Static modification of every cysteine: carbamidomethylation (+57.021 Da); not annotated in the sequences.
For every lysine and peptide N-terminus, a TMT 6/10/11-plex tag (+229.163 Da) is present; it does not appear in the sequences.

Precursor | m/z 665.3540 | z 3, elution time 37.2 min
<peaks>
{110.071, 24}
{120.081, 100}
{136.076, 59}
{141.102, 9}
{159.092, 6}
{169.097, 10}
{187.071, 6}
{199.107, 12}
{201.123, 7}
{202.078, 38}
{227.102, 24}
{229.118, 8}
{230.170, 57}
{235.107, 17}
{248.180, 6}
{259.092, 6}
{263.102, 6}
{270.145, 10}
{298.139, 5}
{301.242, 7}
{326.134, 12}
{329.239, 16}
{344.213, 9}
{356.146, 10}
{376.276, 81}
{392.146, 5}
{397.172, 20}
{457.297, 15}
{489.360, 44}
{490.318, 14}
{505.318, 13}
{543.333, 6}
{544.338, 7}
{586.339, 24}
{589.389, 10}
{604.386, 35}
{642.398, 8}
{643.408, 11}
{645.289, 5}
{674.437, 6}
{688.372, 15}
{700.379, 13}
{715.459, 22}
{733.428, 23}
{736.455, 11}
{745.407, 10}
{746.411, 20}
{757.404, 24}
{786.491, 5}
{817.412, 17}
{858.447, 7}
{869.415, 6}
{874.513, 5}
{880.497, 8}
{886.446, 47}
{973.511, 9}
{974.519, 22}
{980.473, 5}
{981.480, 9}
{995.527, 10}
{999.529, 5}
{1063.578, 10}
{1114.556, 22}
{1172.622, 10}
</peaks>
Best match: NLENGEIDFEDLK
Certainty: secure
Mods: only the fixed ones | Formula: C82[13C]8H142N18[15N]2O30 | Precursor error: -0.4 ppm | Bond coverage: 12 of 12 | Stretches of unproven order: none
Fragment annotation: 120.081 imm. F | 187.071 int(GE) | 201.123 int(ID-CO) | 229.118 int(ID) | 230.170 tag ion | 235.107 int(DF-CO) | 263.102 int(DF) | 344.213 b1 | 376.276 y1 | 392.146 int(DFE) | 457.297 b2 | 489.360 y2 | 586.339 b3 | 604.386 y3 | 700.379 b4 | 733.428 y4 | 757.404 b5 | 817.412 y12-NH3(2+) | 858.447 a6 | 869.415 b6-NH3 | 880.497 y5 | 886.446 b6 | 995.527 y6 | 999.529 b7 | 1114.556 b8

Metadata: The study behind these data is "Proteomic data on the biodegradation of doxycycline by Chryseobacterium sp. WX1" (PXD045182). This sample is of Chryseobacterium sp. P567 origin. Sample details: strain: WX1; material: cells; time: 24 h; medium: doxycycline degradation medium. Digested with trypsin. The instrument was Orbitrap Exploris 480, and the fragmentation method was HCD.